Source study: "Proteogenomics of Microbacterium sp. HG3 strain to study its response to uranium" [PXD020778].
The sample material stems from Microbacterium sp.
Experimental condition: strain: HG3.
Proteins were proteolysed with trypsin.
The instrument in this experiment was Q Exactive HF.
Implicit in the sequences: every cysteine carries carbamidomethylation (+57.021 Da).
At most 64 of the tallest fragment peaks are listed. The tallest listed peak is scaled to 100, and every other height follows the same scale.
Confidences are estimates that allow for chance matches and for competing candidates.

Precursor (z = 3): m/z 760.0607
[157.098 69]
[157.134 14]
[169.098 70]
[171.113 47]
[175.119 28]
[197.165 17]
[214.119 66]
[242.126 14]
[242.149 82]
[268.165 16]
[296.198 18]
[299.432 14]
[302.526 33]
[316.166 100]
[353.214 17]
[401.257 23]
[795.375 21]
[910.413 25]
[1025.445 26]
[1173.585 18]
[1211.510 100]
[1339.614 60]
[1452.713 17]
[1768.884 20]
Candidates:
1. GVGLALPAFIKWDDAEFCLR: fairly confident
Mods: only the fixed ones
Precursor error: -0.6 ppm
Share of listed intensity explained: 78%
Cleavages seen: 9 of 19
Precursor neutral mass: 2277.160 Da
Interpreted peaks:
- 157.098: b2
- 169.098: internal-PA
- 171.113: internal-GL
- 175.119: y1
- 214.119: b3
- 242.149: internal-GLA
- 316.166: internal-PAF
- 795.375: y6
- 910.413: y7
- 1025.445: y8
- 1211.510: y9
- 1339.614: y10
- 1452.713: y11